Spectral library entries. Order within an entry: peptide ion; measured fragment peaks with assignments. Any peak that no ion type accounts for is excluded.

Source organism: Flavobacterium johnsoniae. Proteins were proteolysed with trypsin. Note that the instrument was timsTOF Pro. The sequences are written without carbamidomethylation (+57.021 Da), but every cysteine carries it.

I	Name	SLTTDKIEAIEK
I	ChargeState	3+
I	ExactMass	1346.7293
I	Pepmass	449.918
mz           int          Ion
======================================
276.157      50           y2
284.158      34           b3-H2O
372.215      19           y3-NH3
460.277      39           y4
473.261      27           y8 2+
574.313      100          y10 2+
589.319      30           y5
684.388      23           y6-H2O
702.402      94           y6
945.517      98           y8
//
Reliability: 99%

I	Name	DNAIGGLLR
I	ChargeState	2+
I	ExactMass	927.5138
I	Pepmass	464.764
mz           int          Ion
======================================
213.049      2            b2-NH3
230.077      8            b2
288.201      2            y2
301.111      4            b3
341.217      2            int(IGGL)
515.330      100          y5
628.413      52           y6
699.449      27           y7
//
Reliability: 99%

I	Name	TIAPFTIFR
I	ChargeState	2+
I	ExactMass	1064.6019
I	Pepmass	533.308
mz           int          Ion
======================================
426.244      7            y7 2+
435.272      5            y3
518.312      5            y4-H2O
536.322      11           y4
613.341      9            b6-H2O
666.361      6            y5-NH3
780.444      100          y6
834.451      5            y7-NH3
851.483      47           y7
//
Reliability: 99%